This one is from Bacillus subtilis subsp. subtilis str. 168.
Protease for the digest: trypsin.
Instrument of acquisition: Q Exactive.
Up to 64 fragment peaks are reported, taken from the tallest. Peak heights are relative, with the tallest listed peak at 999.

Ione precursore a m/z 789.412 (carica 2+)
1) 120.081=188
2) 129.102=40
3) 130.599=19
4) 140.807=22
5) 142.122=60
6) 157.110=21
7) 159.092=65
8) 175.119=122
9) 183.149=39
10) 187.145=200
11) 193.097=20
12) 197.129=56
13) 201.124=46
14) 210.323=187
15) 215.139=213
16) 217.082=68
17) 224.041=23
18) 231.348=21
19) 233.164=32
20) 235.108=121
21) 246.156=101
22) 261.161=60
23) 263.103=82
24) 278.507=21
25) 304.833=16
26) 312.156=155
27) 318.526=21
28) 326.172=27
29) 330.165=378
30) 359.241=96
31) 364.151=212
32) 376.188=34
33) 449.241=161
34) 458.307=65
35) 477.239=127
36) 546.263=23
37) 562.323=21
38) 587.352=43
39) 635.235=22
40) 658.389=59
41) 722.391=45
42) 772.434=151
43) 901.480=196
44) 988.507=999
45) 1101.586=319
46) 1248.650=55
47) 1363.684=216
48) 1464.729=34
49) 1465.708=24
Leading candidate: ITDFLSENAEVIAR
How sure: 0.99
Not ruled out: none in contention
Monoisotopic mass: 1576.8097 Da
Matched intensity: 87%
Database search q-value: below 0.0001
Protein: Adenylosuccinate synthetase (purA, P29726)
Location: 19-32
Taxon: Bacillus subtilis
Neutral mass: 1576.809 Da
Residues the ladder does not order: none
Annotated peaks:
1) 120.081=188 = immonium F
2) 129.102=40 = unknown
3) 130.599=19 = unknown
4) 140.807=22 = unknown
5) 142.122=60 = unknown
6) 157.110=21 = y1-H2O
7) 159.092=65 = unknown
8) 175.119=122 = y1
9) 183.149=39 = unknown
10) 187.145=200 = a2
11) 193.097=20 = unknown
12) 197.129=56 = b2-H2O
13) 201.124=46 = int LS
14) 210.323=187 = unknown
15) 215.139=213 = b2
16) 217.082=68 = int TD
17) 224.041=23 = unknown
18) 231.348=21 = unknown
19) 233.164=32 = int FL-CO
20) 235.108=121 = int DF-CO
21) 246.156=101 = y2
22) 261.161=60 = int FL
23) 263.103=82 = int DF
24) 278.507=21 = unknown
25) 304.833=16 = unknown
26) 312.156=155 = b3-H2O
27) 318.526=21 = unknown
28) 326.172=27 = unknown
29) 330.165=378 = b3
30) 359.241=96 = y3
31) 364.151=212 = int TDF
32) 376.188=34 = int DFL
33) 449.241=161 = a4
34) 458.307=65 = y4
35) 477.239=127 = b4
36) 546.263=23 = unknown
37) 562.323=21 = unknown
38) 587.352=43 = y5
39) 635.235=22 = unknown
40) 658.389=59 = y6
41) 722.391=45 = unknown
42) 772.434=151 = y7
43) 901.480=196 = y8
44) 988.507=999 = y9
45) 1101.586=319 = y10
46) 1248.650=55 = y11
47) 1363.684=216 = y12
48) 1464.729=34 = y13
49) 1465.708=24 = unknown